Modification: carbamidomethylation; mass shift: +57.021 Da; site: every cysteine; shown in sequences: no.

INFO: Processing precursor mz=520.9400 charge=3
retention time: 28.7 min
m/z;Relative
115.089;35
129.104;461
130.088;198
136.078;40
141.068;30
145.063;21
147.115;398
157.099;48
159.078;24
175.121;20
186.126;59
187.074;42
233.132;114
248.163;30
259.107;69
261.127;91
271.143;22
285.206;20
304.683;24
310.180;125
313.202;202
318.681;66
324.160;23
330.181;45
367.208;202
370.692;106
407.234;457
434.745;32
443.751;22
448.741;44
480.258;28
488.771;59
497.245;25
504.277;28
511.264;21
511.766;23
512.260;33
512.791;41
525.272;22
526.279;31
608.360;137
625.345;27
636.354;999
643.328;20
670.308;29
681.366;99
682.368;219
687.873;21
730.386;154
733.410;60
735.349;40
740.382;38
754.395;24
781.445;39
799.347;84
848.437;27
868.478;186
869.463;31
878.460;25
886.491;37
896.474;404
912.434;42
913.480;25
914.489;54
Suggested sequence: ADAAGKTENTDVQLK
Match confidence: low, 60%
Ions assigned: y1-NH3 = 130.088, y1 = 147.115, a2 = 159.078, b2 = 187.074, b6-NH3 = 497.245, y13^2 = 687.873

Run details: The sample: material: bacterial cells; medium: meat simulation medium; time: exponential growth phase. The peptides come from proteins digested with trypsin. Spectra were acquired by HCD fragmentation; the instrument was Q Exactive HF-X.